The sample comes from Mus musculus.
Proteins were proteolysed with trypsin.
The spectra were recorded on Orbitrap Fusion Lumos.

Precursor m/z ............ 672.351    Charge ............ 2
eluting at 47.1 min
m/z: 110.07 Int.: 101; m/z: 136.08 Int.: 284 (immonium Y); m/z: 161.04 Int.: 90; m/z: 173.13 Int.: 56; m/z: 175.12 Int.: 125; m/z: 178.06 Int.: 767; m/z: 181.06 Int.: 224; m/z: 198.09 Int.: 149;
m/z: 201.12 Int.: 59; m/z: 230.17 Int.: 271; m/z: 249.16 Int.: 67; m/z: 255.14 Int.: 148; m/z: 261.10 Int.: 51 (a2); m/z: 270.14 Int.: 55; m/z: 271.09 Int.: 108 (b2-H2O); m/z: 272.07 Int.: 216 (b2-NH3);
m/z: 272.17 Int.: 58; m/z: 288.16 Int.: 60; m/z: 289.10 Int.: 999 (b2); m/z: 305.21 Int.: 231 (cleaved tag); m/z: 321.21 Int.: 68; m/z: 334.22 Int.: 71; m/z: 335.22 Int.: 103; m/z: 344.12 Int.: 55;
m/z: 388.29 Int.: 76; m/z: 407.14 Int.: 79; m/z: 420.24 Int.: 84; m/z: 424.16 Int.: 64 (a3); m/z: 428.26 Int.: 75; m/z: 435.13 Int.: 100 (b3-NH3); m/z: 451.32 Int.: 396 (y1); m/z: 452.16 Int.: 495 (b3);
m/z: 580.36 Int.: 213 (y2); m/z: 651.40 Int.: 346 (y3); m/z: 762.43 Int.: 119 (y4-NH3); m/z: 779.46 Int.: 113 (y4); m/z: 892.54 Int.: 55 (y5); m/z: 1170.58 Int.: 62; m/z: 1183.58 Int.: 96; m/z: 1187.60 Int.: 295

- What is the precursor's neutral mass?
  Computed: 1342.687 Da. Method: (m/z − 1.00728) × 2.

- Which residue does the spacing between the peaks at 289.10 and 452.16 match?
  Between the peaks lies a gap of 163.06, matching tyrosine (Y), for which the residue mass is 163.06.

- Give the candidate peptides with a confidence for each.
  C(cam)QYLQAEK(tmtpro), 99%

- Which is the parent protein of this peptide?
  Myosin-9 (Myh9, Q8VDD5), residues 931 to 938.